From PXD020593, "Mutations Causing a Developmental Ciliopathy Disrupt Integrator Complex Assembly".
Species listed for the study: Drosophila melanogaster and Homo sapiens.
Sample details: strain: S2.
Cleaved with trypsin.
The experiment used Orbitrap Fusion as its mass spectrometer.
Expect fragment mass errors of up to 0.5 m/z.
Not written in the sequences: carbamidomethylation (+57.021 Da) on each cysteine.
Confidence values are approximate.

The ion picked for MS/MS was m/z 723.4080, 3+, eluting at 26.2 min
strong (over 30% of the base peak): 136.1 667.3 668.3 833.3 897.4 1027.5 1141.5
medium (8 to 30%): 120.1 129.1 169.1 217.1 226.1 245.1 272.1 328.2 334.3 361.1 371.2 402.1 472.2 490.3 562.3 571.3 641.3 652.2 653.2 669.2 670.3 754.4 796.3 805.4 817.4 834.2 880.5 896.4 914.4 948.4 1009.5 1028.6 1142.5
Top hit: KLQGTLVSSLPFTEPAQVPR (probable, 90%)
Mods: none | Theoretical neutral mass: 2167.2001 Da | Intensity explained: 50% | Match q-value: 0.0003
Peak identities:
667.3	y6
1141.5	y10
897.4	y8
668.3	y6 isotope
1027.5	b10
571.3	y10 2+
120.1	imm. F
1142.5	y10 isotope
334.3	y6 2+
641.3	b6
896.4	b9-H2O
914.4	b9
796.3	y7
562.3	y10-H2O 2+
1009.5	b10-H2O
272.1	y2
371.2	y3
1028.6	b10 isotope